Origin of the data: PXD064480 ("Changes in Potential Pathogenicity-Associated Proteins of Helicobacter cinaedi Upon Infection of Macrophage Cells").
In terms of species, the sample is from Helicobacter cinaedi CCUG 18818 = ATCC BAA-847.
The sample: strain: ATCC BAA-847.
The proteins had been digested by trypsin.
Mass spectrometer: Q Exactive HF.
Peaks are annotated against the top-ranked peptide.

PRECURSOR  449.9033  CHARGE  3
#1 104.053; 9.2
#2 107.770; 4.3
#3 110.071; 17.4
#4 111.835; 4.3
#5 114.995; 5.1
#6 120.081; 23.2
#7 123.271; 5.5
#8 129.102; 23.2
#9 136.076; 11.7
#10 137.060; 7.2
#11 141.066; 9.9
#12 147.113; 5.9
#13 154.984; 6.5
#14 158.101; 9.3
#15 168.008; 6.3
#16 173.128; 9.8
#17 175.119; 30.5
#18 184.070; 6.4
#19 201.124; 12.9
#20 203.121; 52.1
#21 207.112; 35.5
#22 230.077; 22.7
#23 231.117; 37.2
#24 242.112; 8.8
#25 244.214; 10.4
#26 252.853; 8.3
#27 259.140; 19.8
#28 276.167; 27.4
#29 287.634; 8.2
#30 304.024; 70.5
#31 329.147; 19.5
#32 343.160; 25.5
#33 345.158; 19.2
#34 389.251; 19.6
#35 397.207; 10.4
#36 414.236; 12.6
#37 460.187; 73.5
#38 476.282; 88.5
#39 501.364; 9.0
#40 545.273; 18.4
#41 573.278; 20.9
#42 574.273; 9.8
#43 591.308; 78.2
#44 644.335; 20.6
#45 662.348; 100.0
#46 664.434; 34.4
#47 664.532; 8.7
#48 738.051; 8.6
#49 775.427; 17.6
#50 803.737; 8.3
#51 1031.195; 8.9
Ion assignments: 175.119 (y1 +R) | 276.167 (y2 +T) | 389.251 (y3 +L) | 476.282 (y4 +S) | 591.308 (y5 +D) | 662.348 (y6 +A) | 775.427 (y7 +I) | 231.117 (b2 +MV) | 345.158 (b3 +N) | 460.187 (b4 +D) | 259.140 (y2-NH3) | 644.335 (y6-H2O) | 203.121 (a2) | 173.128 (int SL-CO) | 201.124 (int SL) | 230.077 (int ND) | 329.147 (int VND) | 343.160 (int NDI) | 104.053 (imm M)
Candidates:
- MVNDIIADSLTR - 99%
Modifications: none | Formula: C56H98N16O20S | Intensity explained: 61% | Cleavages seen: 10 of 11 | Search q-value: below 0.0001